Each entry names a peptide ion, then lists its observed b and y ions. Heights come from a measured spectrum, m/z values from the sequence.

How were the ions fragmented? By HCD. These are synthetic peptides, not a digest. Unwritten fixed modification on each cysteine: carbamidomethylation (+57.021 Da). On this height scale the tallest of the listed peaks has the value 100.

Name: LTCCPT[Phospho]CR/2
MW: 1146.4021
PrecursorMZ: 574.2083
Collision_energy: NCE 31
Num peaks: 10
175.119 46 y1+
215.139 98 b2+
335.150 100 y2+
375.170 35 b3+
467.142 60 y6++
517.666 19 y7++
613.216 80 y4+
773.247 66 y5+
933.278 73 y6+
1034.325 31 y7+

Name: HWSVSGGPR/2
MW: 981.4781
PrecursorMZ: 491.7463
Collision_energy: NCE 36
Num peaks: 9
175.119 6 y1+
272.172 1 y2+
324.146 28 b2+
386.215 5 y4+
411.178 1 b3+
473.247 12 y5+
572.315 11 y6+
659.347 100 y7+
845.426 81 y8+

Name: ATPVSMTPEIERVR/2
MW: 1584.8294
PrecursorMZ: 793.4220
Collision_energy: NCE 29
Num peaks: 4
175.119 11 y1+
707.380 100 y12++
898.510 11 y7+
1217.631 11 y10+

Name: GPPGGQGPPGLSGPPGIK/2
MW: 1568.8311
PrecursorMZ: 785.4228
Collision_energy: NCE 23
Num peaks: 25
147.113 14 y1+
155.081 47 b2+
252.134 7 b3+
309.156 14 b4+
366.177 20 b5+
414.271 6 y4+
494.236 55 b6+
511.324 21 y5+
551.257 61 b7+
568.345 28 y6+
648.310 5 b8+
655.377 30 y7+
708.386 100 y16++
756.912 37 y17++
915.468 27 b11+
922.536 11 y10+
1002.500 19 b12+
1019.588 79 y11+
1059.522 16 b13+
1076.610 92 y12+
1204.668 14 y13+
1261.690 12 y14+
1318.711 13 y15+
1415.764 74 y16+
1423.733 11 b17+